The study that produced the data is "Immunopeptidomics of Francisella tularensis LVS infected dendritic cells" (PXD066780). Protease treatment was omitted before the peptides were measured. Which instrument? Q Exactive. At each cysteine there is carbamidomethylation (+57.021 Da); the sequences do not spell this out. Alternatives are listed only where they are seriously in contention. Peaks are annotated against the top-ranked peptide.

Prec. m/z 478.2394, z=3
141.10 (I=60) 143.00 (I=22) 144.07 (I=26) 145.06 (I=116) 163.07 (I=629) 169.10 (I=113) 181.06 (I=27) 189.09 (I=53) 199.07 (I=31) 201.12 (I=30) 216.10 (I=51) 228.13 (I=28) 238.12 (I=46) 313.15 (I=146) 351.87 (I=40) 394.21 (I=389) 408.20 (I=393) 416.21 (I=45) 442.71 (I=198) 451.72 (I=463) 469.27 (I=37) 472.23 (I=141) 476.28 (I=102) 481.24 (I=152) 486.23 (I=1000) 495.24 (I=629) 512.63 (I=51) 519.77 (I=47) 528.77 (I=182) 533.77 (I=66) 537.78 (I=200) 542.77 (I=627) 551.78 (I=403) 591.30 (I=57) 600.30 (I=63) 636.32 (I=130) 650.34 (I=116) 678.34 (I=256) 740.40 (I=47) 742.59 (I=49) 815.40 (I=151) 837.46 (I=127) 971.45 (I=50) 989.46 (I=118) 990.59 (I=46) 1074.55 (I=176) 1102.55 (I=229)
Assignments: 486.23 (b8-H2O++), 495.24 (b8++), 163.07 (y2), 542.77 (b9-H2O++), 451.72 (b7++), 551.78 (b9++), 408.20 (b6++), 678.34 (b5), 1102.55 (b9), 442.71 (b7-H2O++), 1074.55 (a9), 815.40 (b6), 313.15 (y4-H2O), 472.23 (precursor-H2O+++), 989.46 (b8), 145.06 (y2-H2O), 650.34 (a5), 169.10 (internal-PA), 600.30 (b10++), 141.10 (internal-PA-CO), 591.30 (b10-H2O++), 216.10 (y3-H2O), 971.45 (b8-H2O), 416.21 (b3), 201.12 (internal-SL)
Peptide: VCRVYHSSLPASG
Conf.: 99%
Modified residues: only the fixed ones | Molecular formula: C61H97N19O19S | Calculated monoisotopic mass: 1431.6929 Da | Mass error: +2.4 ppm | Matched intensity: 77% | Bond coverage: 8 of 12 | From protein: Tapasin (Tapbp, Q9R233) | Position in protein: 384-396 | Organism: Mus musculus | Observed mass: 1431.696 Da | Stretches of unproven order: V1-R3, V4-Y5, S12-G13